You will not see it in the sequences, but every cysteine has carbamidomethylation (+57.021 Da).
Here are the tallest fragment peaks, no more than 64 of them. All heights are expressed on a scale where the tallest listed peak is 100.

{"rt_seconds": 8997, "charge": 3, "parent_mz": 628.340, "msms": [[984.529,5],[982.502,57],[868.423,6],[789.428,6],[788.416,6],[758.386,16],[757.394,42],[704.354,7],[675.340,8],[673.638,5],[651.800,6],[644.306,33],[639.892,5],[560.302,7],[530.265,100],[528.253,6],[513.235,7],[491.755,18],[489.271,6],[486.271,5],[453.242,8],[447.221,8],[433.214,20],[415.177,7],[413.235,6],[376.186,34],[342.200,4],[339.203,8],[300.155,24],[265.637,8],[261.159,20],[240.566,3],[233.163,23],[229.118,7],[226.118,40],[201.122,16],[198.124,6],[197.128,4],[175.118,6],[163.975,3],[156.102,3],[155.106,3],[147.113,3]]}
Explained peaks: 175.118 = y1 | 433.214 = y5 | 530.265 = y6 | 265.637 = y6^2+ | 644.306 = y7 | 757.394 = y8 | 982.502 = y10 | 491.755 = y10^2+ | 261.159 = b2 | 376.186 = b3 | 489.271 = b4 | 560.302 = b5 | 675.340 = b6 | 788.416 = b7 | 513.235 = y6-17 | 868.423 = y9-17 | 233.163 = a2 | 198.124 = int(PQ-28) | 201.122 = int(LD-28) | 226.118 = int(PQ) | 229.118 = int(LD) | 300.155 = int(DIA) | 339.203 = int(IPQ) | 342.200 = int(LDI) | 413.235 = int(LDIA) | 453.242 = int(PQLN)
Interpretation: FLDIADLIPQLNPGGSGR, confident
Modifications: none
Elemental formula: C84H135N23O26
Bond coverage: 12 of 17
Neutral mass: 1881.998 Da
Stretches of unproven order: F1-L2, P9-Q10, G14-G17

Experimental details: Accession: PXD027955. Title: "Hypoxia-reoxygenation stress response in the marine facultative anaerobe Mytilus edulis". This one is from Mytilus edulis. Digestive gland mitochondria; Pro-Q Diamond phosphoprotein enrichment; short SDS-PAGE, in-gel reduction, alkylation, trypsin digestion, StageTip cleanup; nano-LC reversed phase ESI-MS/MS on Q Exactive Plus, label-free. Experimental condition: material: digestive gland mitochondria; extract: phosphoprotein enrichment; treatment: hypoxia-reoxygenation (10 min anoxia, 15 min reoxygenation). The digestion used trypsin.